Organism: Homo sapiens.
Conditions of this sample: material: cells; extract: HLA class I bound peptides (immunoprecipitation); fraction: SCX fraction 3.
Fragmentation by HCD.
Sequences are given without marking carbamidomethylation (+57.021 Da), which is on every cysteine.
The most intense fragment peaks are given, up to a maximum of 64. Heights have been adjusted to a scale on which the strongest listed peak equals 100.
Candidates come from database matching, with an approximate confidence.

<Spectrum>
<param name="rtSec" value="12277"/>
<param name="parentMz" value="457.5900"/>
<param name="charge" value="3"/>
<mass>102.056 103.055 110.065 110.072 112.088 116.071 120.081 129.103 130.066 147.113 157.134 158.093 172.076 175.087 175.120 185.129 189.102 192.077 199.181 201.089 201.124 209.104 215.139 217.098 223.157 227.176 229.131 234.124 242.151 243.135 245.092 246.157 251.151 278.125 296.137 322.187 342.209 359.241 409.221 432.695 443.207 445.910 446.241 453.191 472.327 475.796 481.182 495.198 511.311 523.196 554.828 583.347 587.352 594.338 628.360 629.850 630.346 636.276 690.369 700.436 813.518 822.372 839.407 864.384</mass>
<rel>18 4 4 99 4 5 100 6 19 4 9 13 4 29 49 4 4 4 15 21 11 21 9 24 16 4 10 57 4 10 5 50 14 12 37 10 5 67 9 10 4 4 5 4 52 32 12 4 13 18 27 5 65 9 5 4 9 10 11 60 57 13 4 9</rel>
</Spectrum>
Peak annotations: 175.120: y1; 246.157: y2; 359.241: y3; 472.327: y4; 587.352: y5; 700.436: y6; 813.518: y7; 475.796: y8++; 511.311: y9++; 554.828: y10++; 628.360: y11++; 158.093: y1-NH3; 229.131: y2-NH3; 342.209: y3-NH3; 245.092: b2-NH3; 234.124: a2; 157.134: internal LA-CO; 185.129: internal LA; 199.181: internal LL-CO; 209.104: internal AH; 223.157: internal HL-CO; 227.176: internal LL; 251.151: internal HL; 278.125: internal SAH-H2O; 296.137: internal SAH; 322.187: internal AHL; 409.221: internal SAHL; 443.207: internal FSAH; 110.072: Imm-H; 112.088: Imm-R-NH3; 120.081: Imm-F
First choice: NFSAHLLDLLAR picked at isotope +1 (85%)
Formula: C62H100N18O17
Protein match: Gamma-tubulin complex component 2 (TUBGCP2, Q9BSJ2)
Protein positions: 828-839
Observed mass: 1369.748 Da (M+1 peak)